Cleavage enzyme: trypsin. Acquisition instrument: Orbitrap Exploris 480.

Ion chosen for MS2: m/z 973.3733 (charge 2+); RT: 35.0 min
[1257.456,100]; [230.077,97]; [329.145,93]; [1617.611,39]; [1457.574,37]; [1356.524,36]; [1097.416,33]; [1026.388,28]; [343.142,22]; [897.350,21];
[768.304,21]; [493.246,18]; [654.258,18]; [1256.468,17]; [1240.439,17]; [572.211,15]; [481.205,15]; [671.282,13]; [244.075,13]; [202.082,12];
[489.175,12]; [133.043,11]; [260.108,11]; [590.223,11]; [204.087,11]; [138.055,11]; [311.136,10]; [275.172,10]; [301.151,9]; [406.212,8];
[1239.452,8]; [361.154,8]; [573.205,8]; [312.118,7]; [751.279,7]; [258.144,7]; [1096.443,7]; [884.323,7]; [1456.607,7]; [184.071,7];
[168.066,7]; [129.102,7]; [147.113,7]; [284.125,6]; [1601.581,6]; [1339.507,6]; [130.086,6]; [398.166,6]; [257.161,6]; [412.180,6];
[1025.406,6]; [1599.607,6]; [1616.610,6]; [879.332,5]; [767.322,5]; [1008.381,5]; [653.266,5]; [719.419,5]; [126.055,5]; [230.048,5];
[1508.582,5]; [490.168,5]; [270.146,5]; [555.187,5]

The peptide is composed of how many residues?
Residue count: 16.

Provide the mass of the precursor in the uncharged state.
The m/z less the proton mass (1.00728), all multiplied by 2, is 1944.732 Da.

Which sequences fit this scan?
NDVC[Carbamidomethyl]TVC[Carbamidomethyl]AEEN[Deamidated]C[Carbamidomethyl]SMQK, 98%

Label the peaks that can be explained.
129.102,y1-H2O+
130.086,y1-NH3+
133.043,Imm-C(cam)
147.113,y1+
202.082,a2+
230.077,b2+
257.161,y2-H2O+
258.144,y2-NH3+
260.108,VC[Carbamidomethyl] internal
275.172,y2+
301.151,a3+
311.136,b3-H2O+
312.118,b3-NH3+
329.145,b3+
343.142,VC[Carbamidomethyl]T-H2O internal
361.154,VC[Carbamidomethyl]T internal
406.212,y3+
489.175,b4+
493.246,y4+
572.211,b5-H2O+
573.205,b5-NH3+
590.223,b5+
671.282,b6-H2O+
751.279,y6-NH3+
768.304,y6+
879.332,y7-H2O+
897.350,y7+
1008.381,y8-H2O+
1026.388,y8+
1097.416,y9+
1239.452,y10-H2O+
1240.439,y10-NH3+
1257.456,y10+
1339.507,y11-NH3+
1356.524,y11+
1457.574,y12+
1599.607,y13-H2O+
1617.611,y13+

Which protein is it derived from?
NTR domain-containing protein (A0A8C4F0G1), residues 306 to 321.

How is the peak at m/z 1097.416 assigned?
m/z 1097.416 is y9+: the last 9 residues (AEENCSMQK), charge 1+.

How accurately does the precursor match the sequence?
A theoretical m/z of 973.3734 puts the error at -0.1 ppm.